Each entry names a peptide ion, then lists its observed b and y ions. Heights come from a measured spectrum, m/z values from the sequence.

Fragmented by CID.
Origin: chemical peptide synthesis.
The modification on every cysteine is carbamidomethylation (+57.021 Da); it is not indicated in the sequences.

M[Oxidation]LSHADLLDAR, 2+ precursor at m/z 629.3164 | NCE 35
246.156	744	y2
261.127	73	b2
278.631	9	b5^2+
336.145	4	b6^2+
348.159	51	b3
361.183	58	y3
387.211	14	y7^2+
449.229	15	b8^2+
474.267	43	y4
485.218	50	b4
499.257	254	y9^2+
506.742	3	b9^2+
542.261	35	b10^2+
555.799	93	y10^2+
556.255	93	b5
587.351	230	y5
671.282	176	b6
702.378	176	y6
773.415	309	y7
784.366	49	b7
897.450	76	b8
910.474	221	y8
997.506	258	y9
1012.477	999	b9
1083.514	32	b10
1110.590	27	y10

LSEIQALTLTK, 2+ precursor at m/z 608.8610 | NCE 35
201.123	81	b2
248.160	106	y2
288.192	1	y5^2+
323.710	1	y6^2+
330.166	238	b3
361.245	180	y3
387.740	16	y7^2+
443.250	242	b4
444.282	78	y8^2+
462.292	840	y4
552.319	67	y10^2+
571.309	175	b5
575.376	318	y5
642.346	150	b6
646.413	598	y6
755.430	357	b7
774.472	999	y7
856.477	85	b8
887.556	458	y8
969.562	62	b9
1016.599	406	y9
1070.609	124	b10
1103.631	136	y10

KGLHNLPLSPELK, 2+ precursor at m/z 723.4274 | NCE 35
260.197	217	y2
299.208	26	b3
332.200	37	b6^2+
343.708	2	y6^2+
389.239	24	y3
392.234	8	y7^2+
436.267	166	b4
437.269	28	b8^2+
480.785	35	b9^2+
486.292	444	y4
529.311	37	b10^2+
550.310	104	b5
573.324	199	y5
574.327	222	y10^2+
593.833	288	b11^2+
630.869	54	y11^2+
650.375	323	b12^2+
659.380	522	y12^2+
663.394	586	b6
686.408	45	y6
760.446	26	b7
783.461	999	y7
873.531	238	b8
896.545	269	y8
960.562	599	b9
1010.588	354	y9
1057.615	23	b10
1147.647	137	y10
1186.658	454	b11
1260.731	6	y11
1299.742	194	b12
1317.753	55	y12

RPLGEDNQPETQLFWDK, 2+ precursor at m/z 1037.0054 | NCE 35
367.245	10	b3
424.267	13	b4
448.219	355	y3
455.723	4	b8^2+
504.249	5	b9^2+
533.764	17	y8^2+
553.309	87	b5
568.770	41	b10^2+
595.287	418	y4
619.294	31	b11^2+
646.320	11	y10^2+
668.336	932	b6
683.323	138	b12^2+
708.372	289	y5
739.865	253	b13^2+
782.379	148	b7
813.400	228	b14^2+
825.376	23	y13^2+
836.430	94	y6
906.439	233	b15^2+
910.429	999	y15^2+
910.438	999	b8
937.478	388	y7
958.955	86	y16^2+
963.953	518	b16^2+
1007.490	267	b9
1066.520	40	y8
1136.533	429	b10
1163.573	547	y9
1237.581	175	b11
1291.632	56	y10
1365.639	383	b12
1405.675	779	y11
1478.723	568	b13
1520.702	85	y12
1625.792	562	b14
1649.744	19	y13
1706.766	156	y14
1811.871	172	b15
1819.850	504	y15
1916.902	36	y16
1926.898	91	b16

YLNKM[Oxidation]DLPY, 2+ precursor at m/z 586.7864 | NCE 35
182.081	6	y1
277.155	36	b2
279.134	742	y2
391.181	11	b6^2+
391.198	11	b3
392.218	26	y3
447.723	9	b7^2+
448.713	7	y7^2+
496.250	107	b8^2+
505.255	14	y8^2+
507.245	4	y4
519.293	7	b4
654.280	2	y5
666.328	7	b5
781.355	33	b6
782.375	30	y6
894.439	999	b7
896.418	146	y7
991.492	1	b8
1009.502	3	y8

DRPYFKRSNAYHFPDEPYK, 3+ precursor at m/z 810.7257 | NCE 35
272.135	22	b2
310.176	40	y2
326.153	5	y5^2+
340.164	27	b5^2+
369.188	8	b3
404.211	4	b6^2+
407.229	128	y3
448.213	4	y7^2+
482.262	18	b7^2+
532.251	13	b4
536.271	156	y4
598.275	13	y9^2+
618.318	21	b10^2+
651.298	30	y5
679.320	23	b5
699.849	48	b11^2+
748.351	216	y6
768.379	219	b12^2+
812.381	5	y13^2+
841.913	271	b13^2+
876.429	14	y14^2+
890.439	276	b14^2+
895.420	62	y7
947.953	999	b15^2+
949.963	53	y15^2+
963.516	15	b7
1012.474	479	b16^2+
1031.495	23	y16^2+
1032.479	38	y8
1050.548	10	b8
1061.000	20	b17^2+
1080.021	228	y17^2+
1142.532	100	b18^2+
1164.591	9	b9
1195.542	10	y9
1235.628	8	b10
1266.579	24	y10
1380.622	2	y11
1398.691	1	b11
1467.654	6	y12
1535.750	1	b12
1623.755	22	y13
1894.898	1	b15

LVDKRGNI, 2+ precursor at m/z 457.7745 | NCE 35
132.102	20	y1
213.160	79	b2
228.644	13	b4^2+
230.137	11	y4^2+
246.145	5	y2
294.185	108	y5^2+
303.166	17	y3
328.187	122	b3
351.698	629	y6^2+
392.227	440	b7^2+
401.233	999	y7^2+
587.362	170	y5
612.383	8	b5
669.404	18	b6
702.389	297	y6
783.447	32	b7
801.458	45	y7

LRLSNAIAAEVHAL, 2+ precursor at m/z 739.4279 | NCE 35
270.192	4	b2
340.198	67	y3
383.277	3	b3
384.740	2	b7^2+
412.237	7	y8^2+
420.259	6	b8^2+
439.266	60	y4
447.756	1	y9^2+
470.309	9	b4
520.298	33	b10^2+
548.293	3	y11^2+
568.309	34	y5
569.833	40	b11^2+
584.352	11	b5
638.362	682	b12^2+
655.389	34	b6
673.881	999	b13^2+
682.886	98	y13^2+
710.383	63	y7
768.473	70	b7
823.467	14	y8
839.510	58	b8
894.504	8	y9
910.547	71	b9
1008.547	7	y10
1039.589	234	b10
1095.579	5	y11
1138.658	379	b11
1208.663	11	y12
1275.717	3	b12
1346.754	2	b13
1364.765	1	y13